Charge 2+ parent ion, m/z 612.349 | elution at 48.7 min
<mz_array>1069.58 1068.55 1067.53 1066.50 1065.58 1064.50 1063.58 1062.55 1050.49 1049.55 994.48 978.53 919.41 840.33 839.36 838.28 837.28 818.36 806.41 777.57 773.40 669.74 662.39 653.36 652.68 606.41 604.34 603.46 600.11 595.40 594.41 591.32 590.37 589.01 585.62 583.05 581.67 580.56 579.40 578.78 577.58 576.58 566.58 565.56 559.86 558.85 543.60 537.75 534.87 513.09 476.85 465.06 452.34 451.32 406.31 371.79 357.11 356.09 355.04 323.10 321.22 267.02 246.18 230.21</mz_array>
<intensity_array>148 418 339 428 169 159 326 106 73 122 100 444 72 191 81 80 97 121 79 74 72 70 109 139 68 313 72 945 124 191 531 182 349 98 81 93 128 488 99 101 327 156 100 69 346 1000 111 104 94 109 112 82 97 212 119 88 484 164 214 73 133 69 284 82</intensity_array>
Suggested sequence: (tmtpro)-TALTSAEAR
Match probability: 0.95
Modifications: a TMTpro tag on the N-terminus
Theoretical neutral mass: 1222.6842 Da
Precursor neutral mass: 1222.683 Da
Residues whose order the peaks leave open: A2-L3, S5-E7
Ions assigned: 246.18: y2; 267.02: y5(2+); 818.36: y8; 406.31: b1; 590.37: b3; 978.53: b7; 1049.55: b8; 603.46: precursor-H2O(2+); 591.32: b3+i; 1050.49: b8+i

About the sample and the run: Taxonomy: Homo sapiens. Sample details: strain: HEK293; material: streptavidin pulldown of cell lysate; extract: biotinylated proteins (BASU proximity labelling, streptavidin enrichment); mixed conditions: ZIKV sfRNA-BoxB or control RNA motif, Zika virus or mock infection. Protein cleavage by trypsin. Instrument and fragmentation method: Q Exactive HF, CID. Fragment masses are of low resolution, good to about 0.5 m/z.